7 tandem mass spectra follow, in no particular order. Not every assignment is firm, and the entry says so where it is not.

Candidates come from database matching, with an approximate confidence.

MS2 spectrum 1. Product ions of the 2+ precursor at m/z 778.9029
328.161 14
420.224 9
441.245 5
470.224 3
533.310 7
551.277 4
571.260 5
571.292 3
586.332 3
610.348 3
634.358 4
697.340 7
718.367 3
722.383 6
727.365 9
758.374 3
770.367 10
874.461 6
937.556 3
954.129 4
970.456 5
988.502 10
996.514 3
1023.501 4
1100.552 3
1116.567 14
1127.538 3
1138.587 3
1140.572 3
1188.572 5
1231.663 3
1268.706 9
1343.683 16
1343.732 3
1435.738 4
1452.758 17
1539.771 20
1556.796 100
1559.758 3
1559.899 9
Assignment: NVNIQNFH[Carbamidomethyl]ISWK (confidence 0.75)
Assigned peaks:
y3	420.22
y4	533.31
y6	874.46
y7	988.50
y8	1116.57
y10	1343.68
b3	328.16
b4	441.25
b11-NH3^2+	697.34
precursor	1556.80

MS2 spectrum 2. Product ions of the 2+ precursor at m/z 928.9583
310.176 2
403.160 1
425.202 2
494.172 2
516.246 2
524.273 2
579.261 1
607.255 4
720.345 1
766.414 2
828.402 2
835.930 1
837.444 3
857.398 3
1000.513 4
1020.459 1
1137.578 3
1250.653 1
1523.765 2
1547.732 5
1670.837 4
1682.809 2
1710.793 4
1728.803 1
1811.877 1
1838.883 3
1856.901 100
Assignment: ADFC[Carbamidomethyl]IIHYAGK[Carbamidomethyl]VDYK (confidence 0.75)
Assigned peaks:
y2	310.18
y3	425.20
y4	524.27
y6	766.41
y7	837.44
y8	1000.51
y9	1137.58
y10	1250.65
y12	1523.77
y13	1670.84
y13^2+	835.93
b4	494.17
b5	607.26
b6	720.35
b7	857.40
b8	1020.46
b13	1547.73
b14	1710.79
a5	579.26
a14	1682.81
precursor	1856.90

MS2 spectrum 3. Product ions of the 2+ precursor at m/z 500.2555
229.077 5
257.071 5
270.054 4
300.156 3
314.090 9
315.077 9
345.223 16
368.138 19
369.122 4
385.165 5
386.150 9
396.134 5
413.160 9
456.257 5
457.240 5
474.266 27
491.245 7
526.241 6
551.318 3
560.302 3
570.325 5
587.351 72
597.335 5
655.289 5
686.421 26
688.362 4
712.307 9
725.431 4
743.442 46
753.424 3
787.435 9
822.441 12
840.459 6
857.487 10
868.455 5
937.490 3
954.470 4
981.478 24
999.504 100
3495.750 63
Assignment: unassigned

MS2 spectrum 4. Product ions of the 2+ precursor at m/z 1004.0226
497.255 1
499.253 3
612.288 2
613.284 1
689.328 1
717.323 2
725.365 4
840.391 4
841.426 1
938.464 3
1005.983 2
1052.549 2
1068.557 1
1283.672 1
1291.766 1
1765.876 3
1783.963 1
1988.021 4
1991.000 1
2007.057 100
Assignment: LQQELDDLLVDLDH[Carbamidomethyl]QR (confidence 0.70)
Assigned peaks:
y3	497.26
y4	612.29
y5	725.37
y6	840.39
y8	1052.55
y14	1765.88
b4	499.25
b9	1068.56
y11-H2O^2+	689.33
b8-NH3	938.46

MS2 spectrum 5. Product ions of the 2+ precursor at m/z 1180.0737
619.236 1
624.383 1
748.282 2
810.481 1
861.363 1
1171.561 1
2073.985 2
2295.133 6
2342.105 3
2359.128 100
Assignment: [Carbamidomethyl]-VEDM[Oxidation]AELTC[Carbamidomethyl]LNEASVLHNLK (confidence 0.35); VE[Carbamidomethyl]DM[Oxidation]AELTC[Carbamidomethyl]LNEASVLHNLK (confidence 0.05)
Assigned peaks for the leading candidate:
y5	624.38
y7	810.48
y18	2073.99
b5	619.24
b6	748.28
b7	861.36
precursor-NH3^2+	1171.56
precursor	2359.13

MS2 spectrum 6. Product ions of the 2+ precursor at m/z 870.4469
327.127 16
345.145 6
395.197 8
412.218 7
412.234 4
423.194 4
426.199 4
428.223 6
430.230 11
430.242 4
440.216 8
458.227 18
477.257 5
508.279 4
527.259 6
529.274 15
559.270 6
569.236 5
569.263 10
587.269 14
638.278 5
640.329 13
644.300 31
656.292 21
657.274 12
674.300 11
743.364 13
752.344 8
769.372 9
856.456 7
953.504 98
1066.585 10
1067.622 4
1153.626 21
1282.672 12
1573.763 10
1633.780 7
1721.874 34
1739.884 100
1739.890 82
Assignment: ETNLESLPLVDTH[Carbamidomethyl]SK (confidence 0.70)
Assigned peaks:
y3	428.22
y4	529.27
y5	644.30
y6	743.36
y7	856.46
y8	953.50
y8^2+	477.26
y9	1066.59
y10	1153.63
y11	1282.67
b3	345.15
b4	458.23
b5	587.27
b6	674.30
b3-H2O	327.13
b4-H2O	440.22
b5-H2O	569.26
b6-H2O	656.29
b6-NH3	657.27
b7-H2O	769.37
a4	430.23
a5	559.27
precursor	1739.88

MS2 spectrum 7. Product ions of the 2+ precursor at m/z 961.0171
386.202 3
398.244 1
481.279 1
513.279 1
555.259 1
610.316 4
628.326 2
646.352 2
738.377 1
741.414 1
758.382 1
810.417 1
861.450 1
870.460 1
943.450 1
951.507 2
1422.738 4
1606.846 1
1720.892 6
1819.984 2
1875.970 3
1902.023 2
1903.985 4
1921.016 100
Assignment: TVNALEIELQAQH[Carbamidomethyl]ELR (confidence 0.55); TVNALEIELQAQHE[Carbamidomethyl]LR (confidence 0.15)
Assigned peaks for the leading candidate:
y6	810.42
y11	1422.74
y13	1606.85
y14	1720.89
y15	1819.98
b4	386.20
b6	628.33
b7	741.41
b8	870.46
b5-H2O	481.28
b6-H2O	610.32
precursor	1921.02

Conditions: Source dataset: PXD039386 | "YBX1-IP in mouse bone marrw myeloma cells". Taxonomy: Mus musculus. Proteins interacting with YBX1 were immunoprecipitated from total lysate of mouse bone marrow myeloma cells using a YBX1 antibody and identified by mass spectrometry. Cell lysis, YBX1 immunoprecipitation, SDS-PAGE, in-gel reduction (DTT), alkylation (iodoacetamide) and trypsin digestion, peptide extraction with acetonitrile/formic acid; LC-MS/MS on Q Exactive HF. Recorded for this sample: material: bone marrow myeloma cells; treatment: immunoprecipitation with anti-YBX1 antibody; extract: YBX1 immunoprecipitate, in-gel trypsin digest. The proteins were cleaved with trypsin. Instrument: Q Exactive HF; fragmentation: CID.